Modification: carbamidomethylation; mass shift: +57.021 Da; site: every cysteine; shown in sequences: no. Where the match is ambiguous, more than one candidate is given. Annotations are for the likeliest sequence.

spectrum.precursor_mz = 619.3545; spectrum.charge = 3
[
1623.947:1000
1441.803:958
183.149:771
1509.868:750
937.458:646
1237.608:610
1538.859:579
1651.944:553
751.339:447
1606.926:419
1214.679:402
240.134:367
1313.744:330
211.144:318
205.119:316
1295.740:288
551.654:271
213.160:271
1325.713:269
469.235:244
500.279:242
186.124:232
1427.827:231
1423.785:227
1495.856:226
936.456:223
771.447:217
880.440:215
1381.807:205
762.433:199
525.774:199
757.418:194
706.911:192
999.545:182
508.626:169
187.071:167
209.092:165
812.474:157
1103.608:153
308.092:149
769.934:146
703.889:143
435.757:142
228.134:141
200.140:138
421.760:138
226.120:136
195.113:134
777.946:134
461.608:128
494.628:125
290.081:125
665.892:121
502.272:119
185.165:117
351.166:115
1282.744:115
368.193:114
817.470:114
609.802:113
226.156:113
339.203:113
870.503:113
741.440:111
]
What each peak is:
y(2)+: 205.12
b(6)+: 757.42
b(7)+: 870.50
b(7)++: 435.76
b(8)+: 999.55
b(8)++: 500.28
b(10)+: 1214.68
b(11)+: 1313.74
b(12)+: 1441.80
b(13)+: 1538.86
b(13)++: 769.93
b(14)+: 1651.94
b(2)-H2O+: 240.13
b(3)-H2O+: 368.19
b(11)-H2O+: 1295.74
b(12)-H2O+: 1423.79
b(14)-H2O++: 817.47
a(14)+: 1623.95
int QPI: 339.20
Peptide call: KEQKKDLESKVQPIVS (0.98)
Modifications: none; Formula: C81H142N22O27; Calculated monoisotopic mass: 1855.0415 Da; Share of listed intensity explained: 38%; Cleavages seen: 8 of 15; Protein: Heat shock 70 kDa protein C (hsp-3, P27420); Organism: Caenorhabditis elegans; Termini: one end was not made by the enzyme; Residues whose order the peaks leave open: K1-D6, S9-K10, V15-S16

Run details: Material from Caenorhabditis elegans was analysed. Protein digestion was performed with chymotrypsin.